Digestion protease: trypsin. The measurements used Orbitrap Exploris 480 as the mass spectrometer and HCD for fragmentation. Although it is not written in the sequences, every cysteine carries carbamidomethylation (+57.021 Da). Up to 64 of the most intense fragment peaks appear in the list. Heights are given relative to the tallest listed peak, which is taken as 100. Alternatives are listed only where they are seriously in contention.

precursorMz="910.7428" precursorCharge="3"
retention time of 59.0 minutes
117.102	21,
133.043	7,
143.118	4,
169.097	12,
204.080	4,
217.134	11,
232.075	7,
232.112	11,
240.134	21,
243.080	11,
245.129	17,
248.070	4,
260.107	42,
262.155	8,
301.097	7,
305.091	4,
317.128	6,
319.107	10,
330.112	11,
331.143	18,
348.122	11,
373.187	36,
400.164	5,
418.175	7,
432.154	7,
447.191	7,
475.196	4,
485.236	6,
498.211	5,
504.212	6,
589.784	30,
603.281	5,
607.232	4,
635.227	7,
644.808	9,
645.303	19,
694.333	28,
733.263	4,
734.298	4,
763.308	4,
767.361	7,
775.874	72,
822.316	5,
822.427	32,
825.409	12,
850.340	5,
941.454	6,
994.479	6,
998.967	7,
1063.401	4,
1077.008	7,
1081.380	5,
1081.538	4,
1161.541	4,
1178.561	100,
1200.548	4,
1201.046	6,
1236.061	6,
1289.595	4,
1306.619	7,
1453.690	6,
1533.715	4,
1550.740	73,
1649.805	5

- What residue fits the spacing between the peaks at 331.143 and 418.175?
  The interval measures 87.032 and matches serine (S), residue mass 87.032.

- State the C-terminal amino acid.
  Arginine, symbol R.

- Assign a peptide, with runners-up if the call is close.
  VCASCGVDTMVPFQPSGDKPVYCR
Confidence in the match: high

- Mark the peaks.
  imm C(cam) = 133.043, int. CA-CO = 204.080, int. PF-CO = 217.134, int. CA = 232.075, a2 = 232.112, int. PF = 245.129, int. SC = 248.070, b2 = 260.107, int. CAS-H2O = 301.097, int. SCG = 305.091, int. CGV = 317.128, int. CAS = 319.107, int. DTM-H2O = 330.112, b3 = 331.143, int. DTM = 348.122, int. PFQ = 373.187, b4-H2O = 400.164, b4 = 418.175, int. CGVD = 432.154, int. VDTM = 447.191, int. PSGDK = 485.236, y3 = 498.211, y10++ = 589.784, a6 = 607.232, b6 = 635.227, y11-H2O++ = 644.808, y11-NH3++ = 645.303, y5 = 694.333, b7 = 734.298, y13-NH3++ = 767.361, y13++ = 775.874, y6 = 822.427, y14++ = 825.409, y16++ = 941.454, y8 = 994.479, y17++ = 998.967, b10-H2O = 1063.401, y19++ = 1077.008, y10-NH3 = 1161.541, y10 = 1178.561, y21++ = 1200.548, y21++ isotope = 1201.046, y22++ = 1236.061, y11-NH3 = 1289.595, y11 = 1306.619, y12 = 1453.690, y13-NH3 = 1533.715, y13 = 1550.740, y14 = 1649.805

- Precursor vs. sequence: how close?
  The mass error is -0.2 ppm, as the calculated m/z is 910.7429.